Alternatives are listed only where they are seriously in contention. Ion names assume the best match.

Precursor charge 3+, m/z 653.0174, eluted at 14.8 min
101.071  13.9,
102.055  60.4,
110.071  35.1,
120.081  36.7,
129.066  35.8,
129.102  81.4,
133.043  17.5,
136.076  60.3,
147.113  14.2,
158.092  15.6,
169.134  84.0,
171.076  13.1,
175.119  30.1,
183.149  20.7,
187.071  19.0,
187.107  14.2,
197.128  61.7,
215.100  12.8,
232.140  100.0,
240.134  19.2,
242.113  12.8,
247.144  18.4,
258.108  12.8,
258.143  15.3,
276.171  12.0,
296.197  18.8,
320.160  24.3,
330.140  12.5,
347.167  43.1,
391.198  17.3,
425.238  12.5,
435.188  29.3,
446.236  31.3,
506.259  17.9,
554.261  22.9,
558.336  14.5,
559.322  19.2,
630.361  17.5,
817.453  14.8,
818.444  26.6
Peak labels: 175.12 [y1 +R], 232.14 [y2 +G], 347.17 [y3 +N[Deamidated]], 446.24 [y4 +V], 559.32 [y5 +L], 630.36 [y6 +A], 818.44 [y8 +ST], 129.07 [b2 +AG], 258.11 [b3 +E], 158.09 [y1-17], 330.14 [y3-17], 101.07 [a2], 296.20 [PVV internal], 425.24 [EPVV internal], 102.06 [imm E]
Best hit: AGEPVVEKETVSTALVN[Deamidated]GR
Estimated confidence: very high, 99%
Mods: deamidation on N17; Molecular formula: C83H141N23O31; Error: +7.1 ppm; Share of listed intensity explained: 39%; Cleavages seen: 9 of 18; From protein: Malate dehydrogenase, NAD-dependent (CSKR_113444, A0A8T1LYF9); Location: 94-112; Organism: Clonorchis sinensis; Precursor neutral mass: 1956.030 Da; Stretches of unproven order: A1-G2, P4-V11, S12-T13

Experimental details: Species in the dataset: Rattus norvegicus and Clonorchis sinensis. Recorded for this sample: time: adult stage. Proteolytic enzyme: trypsin. These spectra were measured on LTQ Orbitrap Elite.